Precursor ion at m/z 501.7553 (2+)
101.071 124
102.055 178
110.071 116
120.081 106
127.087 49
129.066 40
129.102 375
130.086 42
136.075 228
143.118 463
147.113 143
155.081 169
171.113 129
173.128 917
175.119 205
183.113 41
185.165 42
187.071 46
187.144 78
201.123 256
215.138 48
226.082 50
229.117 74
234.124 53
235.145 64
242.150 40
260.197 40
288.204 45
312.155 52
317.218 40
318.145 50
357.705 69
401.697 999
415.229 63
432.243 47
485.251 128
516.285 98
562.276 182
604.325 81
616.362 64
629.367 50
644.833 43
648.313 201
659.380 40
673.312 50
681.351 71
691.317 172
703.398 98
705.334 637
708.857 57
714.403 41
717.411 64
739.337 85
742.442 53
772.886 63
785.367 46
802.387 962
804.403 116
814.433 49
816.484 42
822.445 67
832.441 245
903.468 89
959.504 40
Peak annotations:
ion	m/z
y(1)	175.119
y(3)	485.251
y(4)	648.313
y(5)	705.334
y(6)	802.387
y(6)++	401.697
b(2)	201.123
y(6)-NH3	785.367
b(2)-H2O	183.113
a(2)	173.128
PG-CO internal	127.087
PG internal	155.081
PGY internal	318.145
imm F	120.081
imm Y	136.075
Candidate: TVPGYFYR - 0.99
Formula: C49H67N11O12 | Precursor error: -1.0 ppm | Intensity explained: 53% | Neutral mass: 1001.496 Da | Order not fixed by the main ion series: T1-V2, F6-Y7
Likely interfering peptide: ENDIKVIEC[Carbamidomethyl]NLR (3+), giving y(2) 288.204, y(4) 562.276, y(5) 691.317, y(6) 804.403, y(7) 903.468

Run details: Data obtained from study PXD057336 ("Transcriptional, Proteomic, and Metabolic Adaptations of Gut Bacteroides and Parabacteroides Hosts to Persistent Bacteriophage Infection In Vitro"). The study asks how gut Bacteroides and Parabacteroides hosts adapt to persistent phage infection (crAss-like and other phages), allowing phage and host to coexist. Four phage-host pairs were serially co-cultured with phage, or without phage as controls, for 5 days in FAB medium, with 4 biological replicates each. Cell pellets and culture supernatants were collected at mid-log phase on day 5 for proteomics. Protease: trypsin. Precursors were fragmented using HCD; instrument: Orbitrap Exploris 480.